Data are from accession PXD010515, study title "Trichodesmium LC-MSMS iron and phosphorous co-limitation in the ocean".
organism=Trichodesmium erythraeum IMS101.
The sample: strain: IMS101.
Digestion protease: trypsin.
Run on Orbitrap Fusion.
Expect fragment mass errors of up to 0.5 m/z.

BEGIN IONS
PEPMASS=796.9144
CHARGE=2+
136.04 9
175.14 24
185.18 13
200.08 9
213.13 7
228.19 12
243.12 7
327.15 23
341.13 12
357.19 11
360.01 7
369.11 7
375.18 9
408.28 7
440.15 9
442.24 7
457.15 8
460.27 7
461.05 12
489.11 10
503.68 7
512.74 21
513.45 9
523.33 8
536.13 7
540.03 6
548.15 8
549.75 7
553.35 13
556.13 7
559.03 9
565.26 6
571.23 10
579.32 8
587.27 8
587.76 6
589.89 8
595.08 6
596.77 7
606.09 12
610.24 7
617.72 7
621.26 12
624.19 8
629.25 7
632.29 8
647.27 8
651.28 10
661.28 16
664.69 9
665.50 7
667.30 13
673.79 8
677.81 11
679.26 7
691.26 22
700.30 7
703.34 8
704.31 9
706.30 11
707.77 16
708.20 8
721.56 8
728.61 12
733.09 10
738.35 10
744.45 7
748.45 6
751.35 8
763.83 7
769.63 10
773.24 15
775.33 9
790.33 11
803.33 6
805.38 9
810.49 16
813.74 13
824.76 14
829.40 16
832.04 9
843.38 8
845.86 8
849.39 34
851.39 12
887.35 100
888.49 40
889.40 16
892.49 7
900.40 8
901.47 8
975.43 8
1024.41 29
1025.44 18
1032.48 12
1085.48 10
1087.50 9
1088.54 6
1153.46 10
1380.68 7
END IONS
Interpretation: VINLEHPELNC(+57.02)VR (0.99)
Modified residues: carbamidomethylation on C11
Theoretical neutral mass: 1591.8141 Da
Error: +0.1 ppm
Matched intensity: 31%
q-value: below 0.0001
From protein: Beta-ketoacyl synthase (Tery_3819, Q10Y11)
Protein positions: 1766-1778
Precursor neutral mass: 1591.814 Da
Annotated peaks: 175.14: y1 | 185.18: a2 | 213.13: b2 | 327.15: b3 | 440.15: b4 | 503.68: y8-H2O^2+ | 512.74: y8^2+ | 548.15: y4 | 661.28: y5 | 706.30: b6 | 790.33: y6 | 803.33: b7 | 887.35: y7 | 888.49: y7 M+1 | 1024.41: y8 | 1025.44: y8 M+1 | 1153.46: y9 | 1380.68: y11